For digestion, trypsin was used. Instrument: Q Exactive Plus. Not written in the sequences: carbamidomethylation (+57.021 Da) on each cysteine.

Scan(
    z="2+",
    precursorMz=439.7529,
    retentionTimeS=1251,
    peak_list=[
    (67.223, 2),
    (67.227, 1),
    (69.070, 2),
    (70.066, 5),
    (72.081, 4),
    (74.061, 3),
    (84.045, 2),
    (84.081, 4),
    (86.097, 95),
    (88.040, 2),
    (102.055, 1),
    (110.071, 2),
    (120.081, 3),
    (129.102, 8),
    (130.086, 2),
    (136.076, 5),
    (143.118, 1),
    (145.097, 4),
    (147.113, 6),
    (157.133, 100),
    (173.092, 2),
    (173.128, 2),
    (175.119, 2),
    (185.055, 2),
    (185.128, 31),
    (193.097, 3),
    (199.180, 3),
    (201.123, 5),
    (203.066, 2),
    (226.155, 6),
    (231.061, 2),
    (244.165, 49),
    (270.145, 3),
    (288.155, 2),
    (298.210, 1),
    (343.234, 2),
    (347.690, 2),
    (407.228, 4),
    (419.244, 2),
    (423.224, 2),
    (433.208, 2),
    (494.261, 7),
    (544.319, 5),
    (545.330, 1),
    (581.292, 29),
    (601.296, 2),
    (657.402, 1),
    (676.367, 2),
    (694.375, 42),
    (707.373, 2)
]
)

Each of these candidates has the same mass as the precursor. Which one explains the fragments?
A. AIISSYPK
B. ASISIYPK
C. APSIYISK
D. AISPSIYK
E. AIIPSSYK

A. Match counts for b and y ions: 9 for A, 3 for B, 1 for C, 4 for D and 6 for E.

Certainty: 99%
Annotated peaks: y1 at 147.113; y2 at 244.165; y3 at 407.228; y4 at 494.261; y5 at 581.292; y6 at 694.375; y6^2 at 347.690; b2 at 185.128; b3 at 298.210; y1-H2O at 129.102; y1-NH3 at 130.086; y2-H2O at 226.155; y6-H2O at 676.367; a2 at 157.133; int. IS-CO at 173.128; int. IS at 201.123; int. ISS-H2O at 270.145; int. ISS at 288.155; P immonium at 70.066; K-NH3 immonium at 84.081; L/I immonium at 86.097; Y immonium at 136.076